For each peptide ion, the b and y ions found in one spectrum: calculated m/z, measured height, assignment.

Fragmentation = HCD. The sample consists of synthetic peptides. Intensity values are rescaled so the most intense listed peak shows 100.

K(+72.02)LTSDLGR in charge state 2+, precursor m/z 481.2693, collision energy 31
m/z 175.119 (I=9) "y1", m/z 232.140 (I=3) "y2",
m/z 314.207 (I=17) "b2", m/z 345.224 (I=18) "y3",
m/z 415.255 (I=6) "b3", m/z 460.251 (I=5) "y4",
m/z 547.283 (I=13) "y5", m/z 617.314 (I=1) "b5",
m/z 648.331 (I=100) "y6", m/z 761.415 (I=22) "y7",
m/z 787.420 (I=1) "b7"

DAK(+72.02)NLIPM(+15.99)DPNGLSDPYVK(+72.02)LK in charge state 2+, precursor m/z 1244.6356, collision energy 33
m/z 147.113 (I=9) "y1", m/z 260.197 (I=10) "y2",
m/z 387.187 (I=52) "b3", m/z 460.313 (I=22) "y3",
m/z 501.230 (I=39) "b4", m/z 559.381 (I=9) "y4",
m/z 614.314 (I=91) "b5", m/z 727.398 (I=12) "b6",
m/z 819.497 (I=100) "y6", m/z 881.440 (I=9) "y15^2",
m/z 1402.758 (I=47) "y12", m/z 1761.873 (I=28) "y15"

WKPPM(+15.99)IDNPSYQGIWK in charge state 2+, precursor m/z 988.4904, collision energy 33
m/z 147.113 (I=15) "y1", m/z 315.182 (I=11) "b2",
m/z 333.192 (I=59) "y2", m/z 412.234 (I=2) "b3",
m/z 446.276 (I=2) "y3", m/z 503.298 (I=14) "y4",
m/z 631.356 (I=5) "y5", m/z 782.877 (I=11) "y13^2",
m/z 794.420 (I=4) "y6", m/z 822.398 (I=4) "b14^2",
m/z 831.403 (I=100) "y14^2", m/z 881.452 (I=2) "y7",
m/z 884.433 (I=3) "b7", m/z 978.504 (I=31) "y8",
m/z 998.476 (I=2) "b8", m/z 1092.547 (I=19) "y9",
m/z 1095.529 (I=4) "b9", m/z 1182.561 (I=3) "b10",
m/z 1207.574 (I=10) "y10", m/z 1320.658 (I=8) "y11",
m/z 1467.694 (I=3) "y12", m/z 1564.746 (I=7) "y13",
m/z 1643.789 (I=3) "b14", m/z 1661.799 (I=6) "y14"